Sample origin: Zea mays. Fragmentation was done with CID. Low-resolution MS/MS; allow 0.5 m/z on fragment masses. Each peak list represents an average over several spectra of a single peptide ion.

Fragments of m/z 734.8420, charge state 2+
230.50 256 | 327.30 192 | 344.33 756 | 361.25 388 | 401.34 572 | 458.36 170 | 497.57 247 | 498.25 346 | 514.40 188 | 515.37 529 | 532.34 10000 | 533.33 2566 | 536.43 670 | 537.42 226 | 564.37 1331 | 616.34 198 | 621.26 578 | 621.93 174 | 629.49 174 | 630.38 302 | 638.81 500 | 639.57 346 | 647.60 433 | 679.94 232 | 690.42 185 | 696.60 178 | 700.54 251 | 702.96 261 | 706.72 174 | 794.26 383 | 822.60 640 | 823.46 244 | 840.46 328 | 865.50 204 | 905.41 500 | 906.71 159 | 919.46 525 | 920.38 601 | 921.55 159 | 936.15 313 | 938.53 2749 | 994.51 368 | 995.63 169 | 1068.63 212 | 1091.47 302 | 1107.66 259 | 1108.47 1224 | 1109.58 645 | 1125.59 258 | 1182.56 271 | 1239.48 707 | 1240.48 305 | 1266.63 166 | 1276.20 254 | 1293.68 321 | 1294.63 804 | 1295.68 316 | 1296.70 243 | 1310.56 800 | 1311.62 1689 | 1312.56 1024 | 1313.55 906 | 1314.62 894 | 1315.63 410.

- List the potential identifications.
  [TMT6plex]-GGGYGNSDGNWR
Reliability: almost certain, 99%

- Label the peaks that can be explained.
  532.34 is y4; 533.33 is y4 iso1; 564.37 is b4; 1108.47 is b10 or y10-NH3; 1294.63 is b11; 536.43 is a4; 822.60 is b7; 920.38 is b8-NH3; 621.26 is b5; 401.34 is b3; 515.37 is y4-NH3; 919.46 is b8-H2O; 905.41 is y8; 361.25 is y2; 994.51 is b9; 1295.68 is b11 iso1; 630.38 is y5-NH3; 1091.47 is b10-NH3; 1182.56 is y11; 1125.59 is y10; 823.46 is b7 iso1; 1068.63 is y9; 995.63 is b9 iso1; 921.55 is b8-NH3 iso1

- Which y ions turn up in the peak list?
  y2, y4, y8, y9, y10 and y11.

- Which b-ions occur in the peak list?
  b3, b4, b5, b7, b9 and b11.

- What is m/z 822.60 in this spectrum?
  The ion b7 accounts for m/z 822.60: the first 7 residues (GGGYGNS), charge 1+.